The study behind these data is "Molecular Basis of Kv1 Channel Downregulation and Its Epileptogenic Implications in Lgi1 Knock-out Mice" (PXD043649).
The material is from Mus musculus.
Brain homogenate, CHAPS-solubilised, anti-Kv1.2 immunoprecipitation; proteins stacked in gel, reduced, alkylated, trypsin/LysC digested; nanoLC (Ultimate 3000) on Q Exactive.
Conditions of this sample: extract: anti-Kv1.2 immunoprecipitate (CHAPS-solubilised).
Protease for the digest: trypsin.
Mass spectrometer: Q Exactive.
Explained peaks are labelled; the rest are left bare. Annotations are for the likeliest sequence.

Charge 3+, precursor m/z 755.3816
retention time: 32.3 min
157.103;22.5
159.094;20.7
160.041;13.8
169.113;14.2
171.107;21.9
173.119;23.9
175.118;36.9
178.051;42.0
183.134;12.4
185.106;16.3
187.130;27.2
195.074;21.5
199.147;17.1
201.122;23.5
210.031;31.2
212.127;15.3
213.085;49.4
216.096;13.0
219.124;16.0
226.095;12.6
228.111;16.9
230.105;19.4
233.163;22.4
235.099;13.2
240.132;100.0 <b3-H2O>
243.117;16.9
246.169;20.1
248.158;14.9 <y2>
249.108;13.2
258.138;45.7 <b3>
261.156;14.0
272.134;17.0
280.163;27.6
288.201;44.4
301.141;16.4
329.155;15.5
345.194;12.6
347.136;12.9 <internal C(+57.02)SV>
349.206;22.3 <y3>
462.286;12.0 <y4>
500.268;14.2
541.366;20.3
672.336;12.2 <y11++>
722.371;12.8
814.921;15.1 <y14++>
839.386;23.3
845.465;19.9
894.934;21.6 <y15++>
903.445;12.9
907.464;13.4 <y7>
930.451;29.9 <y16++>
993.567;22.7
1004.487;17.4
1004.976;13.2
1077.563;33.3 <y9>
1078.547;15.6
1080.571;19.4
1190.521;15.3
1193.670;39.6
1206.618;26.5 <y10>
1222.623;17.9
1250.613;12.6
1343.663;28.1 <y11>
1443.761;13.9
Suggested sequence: GSLFAC(+57.02)SVVHEGLH(+57.02)NHLTTK
Confidence: tentative, 40%
Runners-up: GSLFAC(+57.02)SVVHEGLHNH(+57.02)LTTK [doubtful, 35%]
Too few site-determining ions to place the modification firmly.